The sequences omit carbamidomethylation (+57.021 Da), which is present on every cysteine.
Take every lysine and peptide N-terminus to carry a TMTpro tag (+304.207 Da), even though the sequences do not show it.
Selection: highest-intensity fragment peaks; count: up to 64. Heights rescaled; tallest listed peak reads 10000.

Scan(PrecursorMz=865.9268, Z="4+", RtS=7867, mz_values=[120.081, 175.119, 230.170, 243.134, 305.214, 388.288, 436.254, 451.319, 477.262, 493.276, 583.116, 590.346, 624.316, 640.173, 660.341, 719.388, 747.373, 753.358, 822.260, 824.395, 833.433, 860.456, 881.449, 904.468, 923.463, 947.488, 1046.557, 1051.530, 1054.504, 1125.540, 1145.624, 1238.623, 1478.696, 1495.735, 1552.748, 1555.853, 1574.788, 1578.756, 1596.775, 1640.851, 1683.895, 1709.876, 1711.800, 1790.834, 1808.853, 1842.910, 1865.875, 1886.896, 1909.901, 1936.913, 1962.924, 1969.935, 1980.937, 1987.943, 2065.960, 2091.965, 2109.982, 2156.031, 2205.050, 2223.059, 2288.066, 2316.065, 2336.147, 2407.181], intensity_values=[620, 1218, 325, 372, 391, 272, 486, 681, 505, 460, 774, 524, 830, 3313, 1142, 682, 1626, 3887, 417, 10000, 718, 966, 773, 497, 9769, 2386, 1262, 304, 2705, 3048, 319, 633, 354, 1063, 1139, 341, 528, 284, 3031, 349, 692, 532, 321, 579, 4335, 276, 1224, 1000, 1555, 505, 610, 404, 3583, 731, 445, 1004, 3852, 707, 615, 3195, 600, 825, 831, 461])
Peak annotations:
175.119  y1
660.341  y6
747.373  y7
860.456  y8
947.488  y9
1046.557  y10
1145.624  y11
1574.788  y15
1711.800  y16
1808.853  y17
1909.901  y18
1980.937  y19
2109.982  y20
2223.059  y21
2336.147  y22
2407.181  y23
436.254  b1
493.276  b2
624.316  b3
753.358  b4
824.395  b5
923.463  b6
1054.504  b7
1125.540  b8
1238.623  b9
1886.896  b15
1987.943  b16
2156.031  b18
2316.065  b19
1790.834  y17-18
1962.924  y19-18
2091.965  y20-18
2205.050  y21-18
1969.935  b16-18
2288.066  a19
243.134  int LE
305.214  intact tag
Ranking:
1. MGMEAVMALLEATPDTPACVVSLSGNQSVR + a sodium ion in place of a proton (+21.982 Da) (site open)	0.90
From protein: ATP-dependent 6-phosphofructokinase, liver type (Pfkl, P12382)
Residues: 316-345
Protein's organism: Mus musculus

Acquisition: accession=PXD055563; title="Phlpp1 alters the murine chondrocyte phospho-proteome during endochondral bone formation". The sample originates from Mus musculus. Conditions of this sample: material: chondrocytes; extract: total protein (unenriched); fraction: 03. Protease used: trypsin. The peptides were measured on Orbitrap Fusion Lumos.